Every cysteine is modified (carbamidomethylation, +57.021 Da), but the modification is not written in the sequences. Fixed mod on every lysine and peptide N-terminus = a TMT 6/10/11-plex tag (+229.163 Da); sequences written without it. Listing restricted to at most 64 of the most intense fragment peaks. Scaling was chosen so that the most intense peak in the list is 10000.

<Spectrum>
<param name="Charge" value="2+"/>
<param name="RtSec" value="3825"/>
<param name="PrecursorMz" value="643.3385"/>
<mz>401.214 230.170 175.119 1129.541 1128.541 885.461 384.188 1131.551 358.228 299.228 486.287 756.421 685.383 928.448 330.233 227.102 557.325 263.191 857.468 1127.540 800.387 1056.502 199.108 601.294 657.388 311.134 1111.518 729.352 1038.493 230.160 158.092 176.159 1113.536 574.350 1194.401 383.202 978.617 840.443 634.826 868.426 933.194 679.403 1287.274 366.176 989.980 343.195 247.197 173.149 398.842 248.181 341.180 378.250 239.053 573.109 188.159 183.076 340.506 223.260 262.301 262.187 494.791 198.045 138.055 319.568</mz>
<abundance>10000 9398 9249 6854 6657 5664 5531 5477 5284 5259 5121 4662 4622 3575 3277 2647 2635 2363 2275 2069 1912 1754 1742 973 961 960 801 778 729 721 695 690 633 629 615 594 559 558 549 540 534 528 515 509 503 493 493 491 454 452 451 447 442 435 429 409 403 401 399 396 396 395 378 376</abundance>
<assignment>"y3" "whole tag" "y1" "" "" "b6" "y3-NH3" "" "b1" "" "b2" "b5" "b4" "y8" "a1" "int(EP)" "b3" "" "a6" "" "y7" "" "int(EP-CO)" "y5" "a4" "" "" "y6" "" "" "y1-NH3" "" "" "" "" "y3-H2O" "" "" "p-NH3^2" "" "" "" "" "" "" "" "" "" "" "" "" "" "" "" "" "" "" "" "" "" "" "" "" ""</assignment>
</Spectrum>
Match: QQAQAEPER
Assignment confidence: near certain, 99%
Modified residues: only the fixed ones; Monoisotopic mass: 1284.6625 Da; Mass error: -0.1 ppm; Bonds covered: 7 of 8; Protein match: Autophagy-related protein 9A (ATG9A, Q7Z3C6); Residues the ladder does not order: P7-E8

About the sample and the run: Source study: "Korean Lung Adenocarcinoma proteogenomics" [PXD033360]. The sample was taken from Homo sapiens. Recorded for this sample: material: lung tissue; clinical group: never-smoker lung adenocarcinoma without EGFR or ALK alteration; extract: tryptic peptides, high-pH reversed-phase fraction, global proteome; fraction: 1. Peptides were produced with trypsin as the protease. Acquired on Q Exactive with HCD.